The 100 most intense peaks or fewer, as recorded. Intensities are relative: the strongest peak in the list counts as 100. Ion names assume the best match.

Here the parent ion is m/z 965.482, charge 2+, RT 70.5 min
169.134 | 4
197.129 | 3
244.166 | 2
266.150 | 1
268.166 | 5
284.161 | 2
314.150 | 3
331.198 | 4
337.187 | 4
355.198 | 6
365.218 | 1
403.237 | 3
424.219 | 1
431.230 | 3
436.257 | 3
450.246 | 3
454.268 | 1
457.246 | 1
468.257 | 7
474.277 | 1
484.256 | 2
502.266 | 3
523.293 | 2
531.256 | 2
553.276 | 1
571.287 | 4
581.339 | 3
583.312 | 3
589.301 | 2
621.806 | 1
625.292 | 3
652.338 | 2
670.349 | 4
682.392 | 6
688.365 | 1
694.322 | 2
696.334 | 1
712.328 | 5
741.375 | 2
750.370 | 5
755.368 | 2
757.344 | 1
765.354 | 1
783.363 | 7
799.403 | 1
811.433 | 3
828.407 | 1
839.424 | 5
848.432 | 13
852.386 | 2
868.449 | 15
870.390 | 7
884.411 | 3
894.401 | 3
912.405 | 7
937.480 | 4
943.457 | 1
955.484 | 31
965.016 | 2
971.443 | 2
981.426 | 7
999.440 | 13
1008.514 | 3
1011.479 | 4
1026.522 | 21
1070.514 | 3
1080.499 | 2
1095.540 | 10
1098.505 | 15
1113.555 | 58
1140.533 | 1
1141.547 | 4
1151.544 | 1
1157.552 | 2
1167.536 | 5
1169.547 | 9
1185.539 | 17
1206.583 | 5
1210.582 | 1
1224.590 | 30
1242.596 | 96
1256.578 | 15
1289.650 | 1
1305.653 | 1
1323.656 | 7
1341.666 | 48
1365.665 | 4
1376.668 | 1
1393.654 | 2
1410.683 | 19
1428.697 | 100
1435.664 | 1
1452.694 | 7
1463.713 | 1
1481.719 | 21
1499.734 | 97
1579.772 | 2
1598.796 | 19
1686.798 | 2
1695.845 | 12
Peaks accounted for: 244.166 (y2 +PK); 331.198 (y3 +S); 468.257 (y4 +H); 581.339 (y5 +L); 682.392 (y6 +T); 811.433 (y7 +E); 868.449 (y8 +G); 955.484 (y9 +S); 1026.522 (y10 +A); 1113.555 (y11 +S); 1242.596 (y12 +E); 621.806 (y12++); 1341.666 (y13 +V); 1428.697 (y14 +S); 1499.734 (y15 +A); 750.370 (y15++); 1598.796 (y16 +V); 1695.845 (y17 +P); 848.432 (y17++); 431.230 (b4); 502.266 (b5 +A); 589.301 (b6 +S); 688.365 (b7 +V); 1686.798 (b17); 450.246 (y4-H2O); 937.480 (y9-H2O); 1008.514 (y10-H2O); 1095.540 (y11-H2O); 1224.590 (y12-H2O); 1323.656 (y13-H2O); 1410.683 (y14-H2O); 1481.719 (y15-H2O); 839.424 (y17-H2O++); 314.150 (b3-H2O); 484.256 (b5-H2O); 571.287 (b6-H2O); 799.403 (b8-H2O); 403.237 (a4); 169.134 (int. PV-CO); 197.129 (int. PV); 266.150 (int. SPV-H2O); 268.166 (int. PVA); 284.161 (int. SPV); 355.198 (int. SPVA); 454.268 (int. PVASV); 583.312 (int. PVASVE)
Best candidate: FSPVASVESASGETLHSPK, high
Mods: none
Formula: C84H132N22O30
Calculated mass: 1928.9480 Da
Cleavages seen: 16 of 18
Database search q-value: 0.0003
Organism: Mus musculus
Measured neutral mass: 1928.949 Da

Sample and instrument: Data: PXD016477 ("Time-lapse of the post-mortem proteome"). The biological source of the sample is Mus musculus. The proteins had been digested by trypsin. The instrument used was Q Exactive.